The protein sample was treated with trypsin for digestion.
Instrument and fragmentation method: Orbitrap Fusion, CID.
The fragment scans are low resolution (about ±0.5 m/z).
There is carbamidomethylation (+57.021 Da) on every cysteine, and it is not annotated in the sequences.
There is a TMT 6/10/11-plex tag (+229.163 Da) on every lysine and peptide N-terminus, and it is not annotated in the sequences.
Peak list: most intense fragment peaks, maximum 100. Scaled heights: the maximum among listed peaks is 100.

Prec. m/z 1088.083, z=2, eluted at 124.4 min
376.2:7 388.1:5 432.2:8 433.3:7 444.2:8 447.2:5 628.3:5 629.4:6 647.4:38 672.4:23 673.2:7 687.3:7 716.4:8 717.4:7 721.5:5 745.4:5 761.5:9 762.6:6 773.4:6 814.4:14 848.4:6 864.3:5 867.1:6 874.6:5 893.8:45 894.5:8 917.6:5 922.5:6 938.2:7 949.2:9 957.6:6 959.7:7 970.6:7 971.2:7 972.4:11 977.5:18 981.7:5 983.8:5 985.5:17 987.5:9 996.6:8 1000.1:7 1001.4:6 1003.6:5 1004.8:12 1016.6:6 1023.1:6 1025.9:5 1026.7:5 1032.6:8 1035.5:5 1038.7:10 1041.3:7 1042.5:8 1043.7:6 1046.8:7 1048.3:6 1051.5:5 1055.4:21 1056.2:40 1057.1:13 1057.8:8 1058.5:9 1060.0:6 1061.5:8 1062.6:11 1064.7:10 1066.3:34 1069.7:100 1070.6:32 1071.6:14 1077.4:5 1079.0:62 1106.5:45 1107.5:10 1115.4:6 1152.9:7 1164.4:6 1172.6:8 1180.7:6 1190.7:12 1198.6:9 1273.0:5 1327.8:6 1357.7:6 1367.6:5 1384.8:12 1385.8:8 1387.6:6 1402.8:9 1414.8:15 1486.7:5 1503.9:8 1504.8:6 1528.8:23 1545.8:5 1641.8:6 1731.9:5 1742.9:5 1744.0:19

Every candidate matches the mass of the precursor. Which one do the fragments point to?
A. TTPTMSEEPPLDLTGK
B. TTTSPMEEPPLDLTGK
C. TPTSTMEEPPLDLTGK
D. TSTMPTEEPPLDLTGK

Answer: A
Matched b and y ions by option: 21 for A, 18 for B, 17 for C and 15 for D.

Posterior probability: 0.99
Fragment annotation: 376.2: y1+, 433.3: y2+, 647.4: y4+, 1069.7: y8+, 1198.6: y9+, 1327.8: y10+, 1414.8: y11+, 1545.8: y12+, 773.4: y12++, 1744.0: y14+, 432.2: b2+, 761.5: b5+, 848.4: b6+, 977.5: b7+, 1106.5: b8+, 1641.8: b13+, 1742.9: b14+, 629.4: y4-H2O+, 745.4: y5-NH3+, 1180.7: y9-H2O+, 1528.8: b12+ or y12-NH3+, 1079.0: p-H2O++, 762.6: b5+ isotope, 1070.6: y8+ isotope, 1107.5: b8+ isotope